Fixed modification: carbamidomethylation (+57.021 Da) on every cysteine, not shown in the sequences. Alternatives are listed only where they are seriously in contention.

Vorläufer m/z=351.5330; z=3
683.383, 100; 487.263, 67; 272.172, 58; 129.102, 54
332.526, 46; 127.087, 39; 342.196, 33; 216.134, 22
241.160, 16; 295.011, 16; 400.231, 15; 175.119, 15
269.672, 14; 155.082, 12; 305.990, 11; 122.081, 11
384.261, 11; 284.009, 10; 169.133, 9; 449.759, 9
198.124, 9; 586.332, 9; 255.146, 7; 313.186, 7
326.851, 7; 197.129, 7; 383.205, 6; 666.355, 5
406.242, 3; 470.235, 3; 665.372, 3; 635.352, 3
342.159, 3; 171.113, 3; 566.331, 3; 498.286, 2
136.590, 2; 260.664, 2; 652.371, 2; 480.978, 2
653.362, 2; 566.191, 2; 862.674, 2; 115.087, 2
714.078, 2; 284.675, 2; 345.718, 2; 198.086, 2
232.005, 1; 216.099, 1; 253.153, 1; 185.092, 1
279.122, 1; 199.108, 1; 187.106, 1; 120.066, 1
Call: GPSKPVSQPR
Estimated probability: 0.99
Close rivals: n/a
Molecular formula: C45H77N15O14; Monoisotopic mass: 1051.5774 Da; Taxon: Homo sapiens; Order not fixed by the main ion series: none
Ion assignments:
a2	127.087
y2++	136.590
b2	155.082
internal PV-CO	169.133
y1	175.119
internal PS	185.092
internal PV	197.129
internal SQ-H2O	198.086
internal SK-H2O	198.124
internal SQ	216.099
internal SK	216.134
y2-NH3	255.146
y2	272.172
internal PSK	313.186
y9+++	332.526
y6++	342.196
y3-NH3	383.205
y3	400.231
y7++	406.242
y8++	449.759
y4-NH3	470.235
y4	487.263
y9++	498.286
b6	566.331
y5	586.332
b7-H2O	635.352
b7	653.362
y6-H2O	665.372
y6-NH3	666.355
y6	683.383

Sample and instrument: The sample was obtained from Homo sapiens. Frag. method: HCD.